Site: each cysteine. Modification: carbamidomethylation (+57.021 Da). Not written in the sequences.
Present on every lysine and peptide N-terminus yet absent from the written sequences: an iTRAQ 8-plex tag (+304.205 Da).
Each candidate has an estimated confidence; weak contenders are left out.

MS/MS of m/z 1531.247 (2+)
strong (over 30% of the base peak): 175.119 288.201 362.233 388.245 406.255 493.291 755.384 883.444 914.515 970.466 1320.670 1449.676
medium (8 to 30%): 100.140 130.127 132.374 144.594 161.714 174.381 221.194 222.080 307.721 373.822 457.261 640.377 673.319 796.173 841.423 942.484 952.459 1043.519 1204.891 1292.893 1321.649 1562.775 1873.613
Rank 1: TSFDQSPM(ox)VWIENYEIQQQELR
Certainty: confident
Chemical formula: C128[13C]7H205N34[15N]O44S
Cleavages seen: 11 of 21
Taxon: Phaeodactylum tricornutum
Order not shown by the fragments: F3-D4, P7-W10, N13-E15, I16-E20
Assigned peaks: 175.119: y1, 288.201: y2, 406.255: b1, 493.291: b2, 755.384: b4, 883.444: b5, 914.515: y7, 942.484: a6, 952.459: b6-18, 970.466: b6, 1320.670: y10, 1449.676: y11, 1562.775: y12

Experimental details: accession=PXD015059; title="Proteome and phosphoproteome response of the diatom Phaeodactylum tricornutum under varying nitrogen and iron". This sample is of Phaeodactylum tricornutum origin. Recorded for this sample: material: cells. Digestion was done with trypsin. MS/MS acquired on LTQ Orbitrap Velos.